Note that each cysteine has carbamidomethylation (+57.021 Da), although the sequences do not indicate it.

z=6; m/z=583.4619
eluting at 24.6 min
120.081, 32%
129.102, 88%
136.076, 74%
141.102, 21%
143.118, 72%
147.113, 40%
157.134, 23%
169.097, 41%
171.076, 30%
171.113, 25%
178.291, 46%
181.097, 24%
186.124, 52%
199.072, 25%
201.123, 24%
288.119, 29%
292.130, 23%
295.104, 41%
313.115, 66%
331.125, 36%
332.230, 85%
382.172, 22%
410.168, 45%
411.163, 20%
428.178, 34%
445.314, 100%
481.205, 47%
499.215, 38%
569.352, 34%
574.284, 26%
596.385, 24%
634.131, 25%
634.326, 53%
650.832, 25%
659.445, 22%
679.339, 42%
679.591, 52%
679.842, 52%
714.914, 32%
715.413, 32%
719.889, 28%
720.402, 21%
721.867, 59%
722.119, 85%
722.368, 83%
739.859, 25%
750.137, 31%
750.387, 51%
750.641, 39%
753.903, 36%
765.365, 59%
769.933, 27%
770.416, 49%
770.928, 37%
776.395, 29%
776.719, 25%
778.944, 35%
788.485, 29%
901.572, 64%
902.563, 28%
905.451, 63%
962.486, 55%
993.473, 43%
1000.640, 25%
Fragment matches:
y1 +K 147.113
y3 +GK 332.230
y4 +I 445.314
y6 +TL 659.445
y7 +E 788.485
y8 +I 901.572
y9 +V 1000.640
y10 2+ +H 569.352
y12 2+ +YQ 714.914
y13 2+ +Q 778.944
y23 3+ 905.451
b3 +ESN 331.125
b4 +P 428.178
b5 +A 499.215
y1-H2O 129.102
y13-H2O 2+ 769.933
b2-H2O 199.072
b3-H2O 313.115
b4-H2O 410.168
b5-H2O 481.205
immonium Y 136.076
y12 2+ iso1 715.413
Likeliest peptide: ESNPALGIDCLHKGSNDMQYQHVIETLIGKK
Match confidence: 0.90
PTMs: only the fixed ones
Elemental formula: C150H243N43O49S2
Calculated monoisotopic mass: 3494.7286 Da
Precursor mass error: -0.3 ppm
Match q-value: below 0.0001
From protein: T-complex protein 1 subunit epsilon (Cct5, P80316)
Residues: 484-514
Species: Mus musculus
Neutral mass: 3494.728 Da
Residues whose order the peaks leave open: E1-N3, L6-I8, D9-M18, Y20-Q21, T26-L27, G29-K30
Apparently also in the isolation window: ATDIMDAMLGK/2 at m/z 583.28, with b3 288.119, y6 634.326, y7 765.365, y9 993.473

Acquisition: Sample origin: Mus musculus. Conditions of this sample: material: chromatoid body from testis; genotype: control (Smg6 floxed, Ngn3-Cre negative); extract: DDX4 immunoprecipitation (chromatoid body isolation). For digestion, trypsin was used. Spectra were recorded on LTQ Orbitrap Elite using HCD fragmentation.